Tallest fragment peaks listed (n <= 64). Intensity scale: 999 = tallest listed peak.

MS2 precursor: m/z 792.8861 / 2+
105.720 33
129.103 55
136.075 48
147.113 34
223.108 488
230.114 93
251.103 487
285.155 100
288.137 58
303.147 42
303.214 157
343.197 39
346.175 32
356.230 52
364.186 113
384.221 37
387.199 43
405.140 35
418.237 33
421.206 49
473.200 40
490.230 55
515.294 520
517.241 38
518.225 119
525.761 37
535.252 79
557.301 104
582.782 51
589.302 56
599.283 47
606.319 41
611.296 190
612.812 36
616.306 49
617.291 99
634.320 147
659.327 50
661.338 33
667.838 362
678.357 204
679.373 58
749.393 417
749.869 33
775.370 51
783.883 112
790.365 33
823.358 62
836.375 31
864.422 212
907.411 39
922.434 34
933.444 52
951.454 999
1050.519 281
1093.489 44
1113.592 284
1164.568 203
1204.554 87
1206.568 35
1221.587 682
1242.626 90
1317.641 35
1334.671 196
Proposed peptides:
  SYLGNVSDAYPDRK (confident)
Mods: none
Monoisotopic mass: 1583.7580 Da
Precursor mass error: -0.2 ppm
Bonds covered: 12 of 13
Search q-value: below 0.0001
From protein: NusB antitermination factor (Celly_0129, F0RG04)
Position in protein: 68-81
Species: Cellulophaga lytica
Order not shown by the fragments: S1-Y2
Fragment assignments:
105.720 33 ?
129.103 55 y1-H2O
136.075 48 imm Y
147.113 34 y1
223.108 488 a2
230.114 93 ?
251.103 487 b2
285.155 100 int(LGN)
288.137 58 ?
303.147 42 ?
303.214 157 y2
343.197 39 ?
346.175 32 b3-H2O
356.230 52 ?
364.186 113 b3
384.221 37 ?
387.199 43 ?
405.140 35 ?
418.237 33 y3
421.206 49 b4
473.200 40 ?
490.230 55 ?
515.294 520 y4
517.241 38 b5-H2O
518.225 119 b5-NH3
525.761 37 y9++
535.252 79 b5
557.301 104 ?
582.782 51 y10++
589.302 56 ?
599.283 47 ?
606.319 41 ?
611.296 190 y11++
612.812 36 ?
616.306 49 b6-H2O
617.291 99 b6-NH3
634.320 147 b6
659.327 50 y12-NH3++
661.338 33 ?
667.838 362 y12++
678.357 204 y5
679.373 58 ?
749.393 417 y6
749.869 33 ?
775.370 51 ?
783.883 112 precursor-H2O++
790.365 33 ?
823.358 62 ?
836.375 31 b8
864.422 212 y7
907.411 39 b9
922.434 34 ?
933.444 52 y8-H2O
951.454 999 y8
1050.519 281 y9
1093.489 44 ?
1113.592 284 ?
1164.568 203 y10
1204.554 87 y11-NH3
1206.568 35 ?
1221.587 682 y11
1242.626 90 ?
1317.641 35 y12-NH3
1334.671 196 y12
Likely also present: SAAIEPILEKNEDR, 2+, precursor 792.92. Ions: b3 230.11, b4 343.20, y6 790.37, y9 1113.59, y10 1242.63

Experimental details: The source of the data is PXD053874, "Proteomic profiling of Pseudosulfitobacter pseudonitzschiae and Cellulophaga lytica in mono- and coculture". The study's record names Cellulophaga lytica and Pseudosulfitobacter pseudonitzschiae. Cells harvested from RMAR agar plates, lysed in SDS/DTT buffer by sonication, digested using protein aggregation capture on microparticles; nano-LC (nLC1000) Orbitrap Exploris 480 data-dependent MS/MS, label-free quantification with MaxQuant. Conditions of this sample: material: cells from agar colonies; medium: RMAR agar (1.2% agar). Enzymatic digestion was performed using trypsin. Acquisition: HCD on Orbitrap Exploris 480.